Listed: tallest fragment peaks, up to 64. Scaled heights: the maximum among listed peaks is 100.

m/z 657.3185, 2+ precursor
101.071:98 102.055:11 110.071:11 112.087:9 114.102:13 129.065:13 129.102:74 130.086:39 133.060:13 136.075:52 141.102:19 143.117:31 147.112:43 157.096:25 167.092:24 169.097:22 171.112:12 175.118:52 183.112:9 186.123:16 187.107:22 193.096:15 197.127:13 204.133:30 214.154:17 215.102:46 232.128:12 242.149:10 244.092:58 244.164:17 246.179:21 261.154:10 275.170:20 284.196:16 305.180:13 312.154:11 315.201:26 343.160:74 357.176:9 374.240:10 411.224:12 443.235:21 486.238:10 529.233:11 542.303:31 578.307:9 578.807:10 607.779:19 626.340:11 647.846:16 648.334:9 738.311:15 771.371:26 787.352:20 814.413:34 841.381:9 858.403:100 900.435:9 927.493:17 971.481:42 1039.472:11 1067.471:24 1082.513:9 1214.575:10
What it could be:
1) VGADALC[+57.0215]H[+57.0215]GATGK (confidence 0.70)
Neutral mass: 1312.622 Da
Annotation: y_1+ 147.112; y_2+ 204.133; y_3+ 305.180; y_7+ 787.352; y_8+ 900.435; y_9+ 971.481; y_9++ 486.238; y_12++ 607.779; b_2+ 157.096; b_4+ 343.160; y_1-NH3+ 130.086; y_2-H2O+ 186.123; y_2-NH3+ 187.107; a_2+ 129.102; internal GAD 244.092; immonium H 110.071

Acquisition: enzyme=trypsin. Data were collected with HCD fragmentation on Q Exactive HF.